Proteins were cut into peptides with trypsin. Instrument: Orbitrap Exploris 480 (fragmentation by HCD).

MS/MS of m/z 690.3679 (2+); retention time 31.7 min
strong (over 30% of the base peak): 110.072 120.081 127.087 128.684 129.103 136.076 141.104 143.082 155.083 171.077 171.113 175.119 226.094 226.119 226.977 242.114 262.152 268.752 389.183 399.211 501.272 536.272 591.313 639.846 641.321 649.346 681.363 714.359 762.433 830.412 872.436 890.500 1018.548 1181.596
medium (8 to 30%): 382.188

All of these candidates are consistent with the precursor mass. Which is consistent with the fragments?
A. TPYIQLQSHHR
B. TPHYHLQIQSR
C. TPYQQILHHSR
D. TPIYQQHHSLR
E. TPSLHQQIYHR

The answer is C, TPYQQILHHSR.

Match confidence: 99%
Assigned peaks: imm H = 110.07; imm Y = 136.08; a2 = 171.11; y1 = 175.12; y2 = 262.15; y3-NH3 = 382.19; PYQ internal = 389.18; y3 = 399.21; y8-NH3(2+) = 501.27; y4 = 536.27; y9(2+) = 591.31; y10(2+) = 639.85; y5 = 649.35; prec-H2O(2+) = 681.36; b6-NH3 = 714.36; y6 = 762.43; y7 = 890.50; y8 = 1018.55; y9 = 1181.60